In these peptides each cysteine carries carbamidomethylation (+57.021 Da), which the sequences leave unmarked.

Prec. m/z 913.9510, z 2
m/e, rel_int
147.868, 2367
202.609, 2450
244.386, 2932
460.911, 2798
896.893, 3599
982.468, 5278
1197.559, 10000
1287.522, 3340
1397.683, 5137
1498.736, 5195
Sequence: ASGLTSLSQEMGAFASAAK
Confidence: low
Alternatives: n/a
Neutral mass: 1825.887 Da
Fragment assignments: 1197.559 = y12 | 982.468 = y10 | 1498.736 = y15 | 1397.683 = y14

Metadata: Sample from Ferrimicrobium acidiphilum DSM 19497. Experimental condition: strain: DSM 19497; material: cells. The digestion used trypsin. Data were collected with HCD fragmentation on Orbitrap Fusion.